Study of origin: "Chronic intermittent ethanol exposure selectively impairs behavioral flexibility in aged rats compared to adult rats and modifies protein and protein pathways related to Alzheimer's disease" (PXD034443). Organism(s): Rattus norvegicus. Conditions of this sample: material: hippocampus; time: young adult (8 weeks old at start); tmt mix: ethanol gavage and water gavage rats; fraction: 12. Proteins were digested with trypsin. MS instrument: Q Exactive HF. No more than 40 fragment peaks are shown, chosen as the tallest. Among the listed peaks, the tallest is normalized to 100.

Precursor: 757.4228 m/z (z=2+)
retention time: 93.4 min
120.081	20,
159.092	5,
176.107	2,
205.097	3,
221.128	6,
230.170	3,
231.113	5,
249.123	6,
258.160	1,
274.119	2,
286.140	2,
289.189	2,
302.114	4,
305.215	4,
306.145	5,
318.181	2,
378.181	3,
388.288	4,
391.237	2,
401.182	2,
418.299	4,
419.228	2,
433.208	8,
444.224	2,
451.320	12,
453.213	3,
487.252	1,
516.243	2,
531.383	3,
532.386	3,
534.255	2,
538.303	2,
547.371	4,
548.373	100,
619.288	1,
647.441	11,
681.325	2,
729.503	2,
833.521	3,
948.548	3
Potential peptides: {"FTFGLDWVPK[+304.2071]": "99%"}
Mods: a TMTpro tag on K10 | Chemical formula: C69[13C]7H109N13[15N]2O17 | Monoisotopic mass: 1512.8301 Da | Backbone bonds with an ion: 7 of 9 | Protein's organism: Rattus norvegicus
Marked peaks: {"F immonium": 120.081, "W immonium": 159.092, "int FG": 205.097, "a2": 221.128, "b2-H2O": 231.113, "b2": 249.123, "int DW-CO": 274.119, "int GLD": 286.140, "int DW": 302.114, "whole tag": 305.215, "int TFG": 306.145, "int FGL": 318.181, "b3-H2O": 378.181, "int DWV": 401.182, "int TFGL": 419.228, "int FGLD": 433.208, "y1": 451.320, "b4": 453.213, "y2": 548.373, "y3": 647.441, "b6": 681.325, "y4": 833.521, "y5": 948.548}